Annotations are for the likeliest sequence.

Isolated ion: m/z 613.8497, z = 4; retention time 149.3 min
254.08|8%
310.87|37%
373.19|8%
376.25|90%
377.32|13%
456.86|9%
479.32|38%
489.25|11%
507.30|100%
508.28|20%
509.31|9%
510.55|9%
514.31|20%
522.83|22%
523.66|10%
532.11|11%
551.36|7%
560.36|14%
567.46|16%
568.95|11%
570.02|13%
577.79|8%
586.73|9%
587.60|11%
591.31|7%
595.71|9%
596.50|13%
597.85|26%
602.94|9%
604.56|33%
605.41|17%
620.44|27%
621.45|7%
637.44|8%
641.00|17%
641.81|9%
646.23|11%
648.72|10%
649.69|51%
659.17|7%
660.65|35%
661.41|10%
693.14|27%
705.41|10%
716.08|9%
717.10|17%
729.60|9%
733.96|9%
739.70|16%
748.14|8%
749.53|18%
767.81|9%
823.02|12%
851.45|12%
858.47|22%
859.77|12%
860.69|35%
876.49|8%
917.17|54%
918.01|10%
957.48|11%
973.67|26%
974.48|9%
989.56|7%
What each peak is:
507.30: y2
376.25: y1
917.17: b15++
479.32: b7++
310.87: y3++
660.65: b10++
860.69: b14++
620.44: y3
973.67: b16++
858.47: b6
508.28: y2 isotope
717.10: b11++
641.00: y9++
567.46: y8++
377.32: y1 isotope
489.25: y2-H2O
957.48: b7
729.60: b5
586.73: b9++
577.79: b9-H2O++
254.08: y2++
621.45: y3 isotope
Best hit: (tmt)-ITDIGEVSQFLTEGIIMK(tmt) (prob. 0.99)
Mods: a TMT 6/10/11-plex tag on the N-terminus and a TMT 6/10/11-plex tag on K18
Theoretical neutral mass: 2451.3700 Da
Explained intensity: 53%
Bond coverage: 10 of 17
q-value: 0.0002
Precursor neutral mass: 2451.370 Da
Order not shown by the fragments: I1-G5, S8-Q9, T12-G14

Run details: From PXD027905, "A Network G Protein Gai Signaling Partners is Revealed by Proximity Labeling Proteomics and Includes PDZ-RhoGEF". Derived from Homo sapiens. Reduction with DTT, chloroacetamide alkylation, trypsin digestion, C18 desalting, TMT10plex labeling, pooled, high-pH reversed-phase fractionation into 8 fractions; nano-LC C18 50 cm, Orbitrap Fusion, multinotch SPS-MS3 quantitation. Protease: trypsin. The fragmentation method was CID, and the measurements were made on Orbitrap Fusion. Fragment masses are of low resolution, good to about 0.5 m/z.